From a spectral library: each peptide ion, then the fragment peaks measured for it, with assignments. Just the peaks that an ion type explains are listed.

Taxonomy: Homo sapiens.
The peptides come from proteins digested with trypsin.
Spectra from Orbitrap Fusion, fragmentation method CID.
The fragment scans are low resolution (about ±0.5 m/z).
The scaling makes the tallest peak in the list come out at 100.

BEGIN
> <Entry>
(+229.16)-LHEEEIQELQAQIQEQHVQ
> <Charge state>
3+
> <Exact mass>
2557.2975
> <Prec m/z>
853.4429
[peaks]
619.62(100) <b8(2+)>
640.36(23) <y5>
675.83(33) <b9(2+)>
740.19(92) <b10(2+)>
751.27(15) <y6-NH3>
768.33(36) <y6>
769.35(15) <y6 M+1>
775.69(80) <b11(2+)>
830.55(17) <b12-H2O(2+)>
839.65(87) <b12(2+)>
881.27(28) <y7>
882.32(19) <y7 M+1>
896.17(100) <b13(2+)>
960.44(74) <b14(2+)>
980.27(18) <b6>
1009.22(18) <y8>
1024.53(25) <b15(2+)>
1157.42(22) <b17(2+)>
1206.96(54) <b18(2+)>
END
Certainty: 0.99